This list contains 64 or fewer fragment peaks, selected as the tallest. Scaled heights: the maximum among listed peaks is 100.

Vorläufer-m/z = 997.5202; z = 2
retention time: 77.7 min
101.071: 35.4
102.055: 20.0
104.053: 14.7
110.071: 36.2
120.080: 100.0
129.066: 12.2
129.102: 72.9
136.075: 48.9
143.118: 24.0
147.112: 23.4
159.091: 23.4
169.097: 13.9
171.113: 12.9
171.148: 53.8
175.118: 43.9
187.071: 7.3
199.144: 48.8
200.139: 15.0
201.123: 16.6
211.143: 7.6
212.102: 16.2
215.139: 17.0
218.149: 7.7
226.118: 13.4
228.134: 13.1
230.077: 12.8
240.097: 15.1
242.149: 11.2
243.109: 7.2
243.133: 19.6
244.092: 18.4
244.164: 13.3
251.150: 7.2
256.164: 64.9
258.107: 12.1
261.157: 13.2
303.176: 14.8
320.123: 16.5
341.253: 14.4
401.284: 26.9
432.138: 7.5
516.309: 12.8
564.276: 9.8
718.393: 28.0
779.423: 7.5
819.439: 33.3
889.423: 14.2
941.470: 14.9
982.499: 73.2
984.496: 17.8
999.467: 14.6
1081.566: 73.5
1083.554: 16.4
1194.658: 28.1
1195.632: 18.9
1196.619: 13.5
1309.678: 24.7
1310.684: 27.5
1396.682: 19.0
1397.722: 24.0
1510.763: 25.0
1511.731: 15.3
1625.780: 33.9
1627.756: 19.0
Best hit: VVGIDNSDIVYTAMDIIR, probability 99%
Formula: C87H144N22O29S; Precursor error: +3.4 ppm; Cleavages seen: 13 of 17; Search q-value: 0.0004; Species: Drosophila melanogaster; Residues the ladder does not order: N6-S7, A13-M14
Annotation:
immonium M 104.05
immonium Y 136.08
int GI-CO 143.12
int GI 171.11
a2 171.15
y1 175.12
b2 199.14
int DN 230.08
b3 256.16
y3 401.28
int DNSD 432.14
y4 516.31
y6 718.39
y7 819.44
y8 982.50
y9 1081.57
y10 1194.66
y11 1309.68
y11 isotope 1310.68
y13 1510.76
y14 1625.78

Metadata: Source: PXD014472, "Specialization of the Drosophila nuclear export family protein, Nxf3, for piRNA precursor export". Sampled organism(s): Drosophila melanogaster. Sample details: strain: w1118; material: ovary; genotype: wild type (control); time: 3-5 days old; treatment: Nxf3 immunoprecipitation; extract: anti-Nxf3 immunoprecipitate, on-bead trypsin digest. Peptides were generated by digestion with trypsin. Peptides were fragmented with HCD and the spectra were recorded on Q Exactive HF.